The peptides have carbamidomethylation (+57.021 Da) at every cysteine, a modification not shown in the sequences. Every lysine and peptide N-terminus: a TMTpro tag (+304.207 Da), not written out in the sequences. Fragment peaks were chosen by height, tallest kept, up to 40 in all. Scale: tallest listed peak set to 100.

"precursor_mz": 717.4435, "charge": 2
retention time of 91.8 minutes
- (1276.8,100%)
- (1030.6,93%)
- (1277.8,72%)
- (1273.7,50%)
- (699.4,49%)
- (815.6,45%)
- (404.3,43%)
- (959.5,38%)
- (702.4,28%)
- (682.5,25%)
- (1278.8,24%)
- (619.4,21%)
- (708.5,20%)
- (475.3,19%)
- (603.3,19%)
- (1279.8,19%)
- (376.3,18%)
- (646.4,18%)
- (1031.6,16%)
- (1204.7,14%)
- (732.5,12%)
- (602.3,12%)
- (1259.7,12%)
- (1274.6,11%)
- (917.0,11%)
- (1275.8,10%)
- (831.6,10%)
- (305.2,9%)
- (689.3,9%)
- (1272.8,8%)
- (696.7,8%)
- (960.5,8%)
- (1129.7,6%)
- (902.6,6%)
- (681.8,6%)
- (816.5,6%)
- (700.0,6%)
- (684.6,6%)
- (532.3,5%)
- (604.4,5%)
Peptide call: VAGAVLPSLFR
Certainty: very high
Competing matches: n/a
Elemental formula: C61[13C]7H113N15[15N]2O16
Calculated monoisotopic mass: 1432.8727 Da
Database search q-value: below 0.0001
Taxon: Streptomyces formicae
Observed mass: 1432.872 Da
Order taken from the database: P7-F10
Fragment assignments: y5 at 619.4, y6 at 732.5, y7 at 831.6, y8 at 902.6, y9 at 959.5, y10 at 1030.6, b1 at 404.3, b2 at 475.3, b3 at 532.3, b4 at 603.3, b5 at 702.4, b6 at 815.6, b10 at 1259.7, y2-NH3 at 305.2, y5-NH3 at 602.3, b5-H2O at 684.6, a1 at 376.3, parent-H2O 2+ at 708.5, b4 isotope at 604.4, b6 isotope at 816.5, y9 isotope at 960.5, y10 isotope at 1031.6

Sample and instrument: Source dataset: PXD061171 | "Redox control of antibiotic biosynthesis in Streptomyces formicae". The material is from Streptomyces formicae. Sample conditions: material: whole-cell biomass; medium: SFM agar; time: 5 days growth. Protease used: trypsin. Precursors were fragmented using CID; instrument: Orbitrap Eclipse. Fragments were measured at unit resolution, so match them within 0.5 m/z.